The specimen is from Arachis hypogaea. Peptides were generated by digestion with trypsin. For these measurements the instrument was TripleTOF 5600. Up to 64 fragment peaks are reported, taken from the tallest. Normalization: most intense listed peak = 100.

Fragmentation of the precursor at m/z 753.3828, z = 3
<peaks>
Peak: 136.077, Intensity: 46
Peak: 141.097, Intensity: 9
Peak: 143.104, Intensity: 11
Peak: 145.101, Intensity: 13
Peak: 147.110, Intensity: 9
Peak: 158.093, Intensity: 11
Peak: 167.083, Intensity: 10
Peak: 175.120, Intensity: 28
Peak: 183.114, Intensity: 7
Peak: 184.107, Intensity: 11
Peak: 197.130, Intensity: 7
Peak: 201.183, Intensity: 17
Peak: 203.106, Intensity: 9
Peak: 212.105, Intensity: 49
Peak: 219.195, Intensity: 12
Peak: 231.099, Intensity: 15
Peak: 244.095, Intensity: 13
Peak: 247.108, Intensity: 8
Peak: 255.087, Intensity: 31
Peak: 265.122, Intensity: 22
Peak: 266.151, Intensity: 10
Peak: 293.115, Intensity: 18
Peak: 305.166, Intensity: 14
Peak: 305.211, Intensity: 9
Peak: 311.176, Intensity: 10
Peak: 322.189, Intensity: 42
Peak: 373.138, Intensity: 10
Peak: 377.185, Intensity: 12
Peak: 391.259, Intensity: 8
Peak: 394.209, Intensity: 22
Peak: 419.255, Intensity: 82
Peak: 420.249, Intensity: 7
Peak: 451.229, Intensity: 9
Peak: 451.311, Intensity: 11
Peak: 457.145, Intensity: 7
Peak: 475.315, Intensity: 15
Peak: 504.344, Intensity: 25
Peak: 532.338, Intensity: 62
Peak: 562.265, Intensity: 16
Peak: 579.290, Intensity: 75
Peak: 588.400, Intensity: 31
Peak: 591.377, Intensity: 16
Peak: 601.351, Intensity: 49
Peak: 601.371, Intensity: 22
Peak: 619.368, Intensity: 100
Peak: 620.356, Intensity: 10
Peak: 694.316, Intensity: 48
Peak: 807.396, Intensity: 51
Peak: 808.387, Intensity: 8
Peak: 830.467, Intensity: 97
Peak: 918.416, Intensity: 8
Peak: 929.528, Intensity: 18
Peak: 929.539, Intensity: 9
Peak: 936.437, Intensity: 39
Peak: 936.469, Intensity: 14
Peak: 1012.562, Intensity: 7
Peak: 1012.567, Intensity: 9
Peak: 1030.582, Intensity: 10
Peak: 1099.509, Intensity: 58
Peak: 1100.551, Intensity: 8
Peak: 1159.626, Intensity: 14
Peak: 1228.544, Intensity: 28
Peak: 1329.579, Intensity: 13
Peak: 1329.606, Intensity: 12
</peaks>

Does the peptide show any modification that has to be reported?
Yes, report an iTRAQ 8-plex tag on the N-terminus.

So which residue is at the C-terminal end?
R, that is, arginine.

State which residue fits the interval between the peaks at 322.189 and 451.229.
They sit 129.040 apart, and that matches glutamate (E) (residue mass 129.043).

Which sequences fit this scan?
(+304.21)-NLSPNVTEYEIDQEFR
How sure: 99%
Next best: none found

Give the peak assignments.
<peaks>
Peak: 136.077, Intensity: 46 immonium Y
Peak: 141.097, Intensity: 9 n/a
Peak: 143.104, Intensity: 11 n/a
Peak: 145.101, Intensity: 13 n/a
Peak: 147.110, Intensity: 9 n/a
Peak: 158.093, Intensity: 11 y1-17
Peak: 167.083, Intensity: 10 n/a
Peak: 175.120, Intensity: 28 y1
Peak: 183.114, Intensity: 7 n/a
Peak: 184.107, Intensity: 11 internal PN-28
Peak: 197.130, Intensity: 7 n/a
Peak: 201.183, Intensity: 17 n/a
Peak: 203.106, Intensity: 9 n/a
Peak: 212.105, Intensity: 49 internal PN
Peak: 219.195, Intensity: 12 n/a
Peak: 231.099, Intensity: 15 internal TE
Peak: 244.095, Intensity: 13 internal DQ
Peak: 247.108, Intensity: 8 n/a
Peak: 255.087, Intensity: 31 n/a
Peak: 265.122, Intensity: 22 n/a
Peak: 266.151, Intensity: 10 n/a
Peak: 293.115, Intensity: 18 internal EY
Peak: 305.166, Intensity: 14 y2-17
Peak: 305.211, Intensity: 9 whole tag
Peak: 311.176, Intensity: 10 n/a
Peak: 322.189, Intensity: 42 y2
Peak: 373.138, Intensity: 10 internal DQE
Peak: 377.185, Intensity: 12 n/a
Peak: 391.259, Intensity: 8 a1
Peak: 394.209, Intensity: 22 n/a
Peak: 419.255, Intensity: 82 b1
Peak: 420.249, Intensity: 7 n/a
Peak: 451.229, Intensity: 9 y3
Peak: 451.311, Intensity: 11 n/a
Peak: 457.145, Intensity: 7 n/a
Peak: 475.315, Intensity: 15 n/a
Peak: 504.344, Intensity: 25 a2
Peak: 532.338, Intensity: 62 b2
Peak: 562.265, Intensity: 16 y4-17
Peak: 579.290, Intensity: 75 y4
Peak: 588.400, Intensity: 31 n/a
Peak: 591.377, Intensity: 16 a3
Peak: 601.351, Intensity: 49 b3-18
Peak: 601.371, Intensity: 22 n/a
Peak: 619.368, Intensity: 100 b3
Peak: 620.356, Intensity: 10 n/a
Peak: 694.316, Intensity: 48 y5
Peak: 807.396, Intensity: 51 y6
Peak: 808.387, Intensity: 8 n/a
Peak: 830.467, Intensity: 97 b5
Peak: 918.416, Intensity: 8 y7-18
Peak: 929.528, Intensity: 18 n/a
Peak: 929.539, Intensity: 9 b6
Peak: 936.437, Intensity: 39 y7
Peak: 936.469, Intensity: 14 n/a
Peak: 1012.562, Intensity: 7 n/a
Peak: 1012.567, Intensity: 9 b7-18
Peak: 1030.582, Intensity: 10 b7
Peak: 1099.509, Intensity: 58 y8
Peak: 1100.551, Intensity: 8 n/a
Peak: 1159.626, Intensity: 14 b8
Peak: 1228.544, Intensity: 28 y9
Peak: 1329.579, Intensity: 13 n/a
Peak: 1329.606, Intensity: 12 y10
</peaks>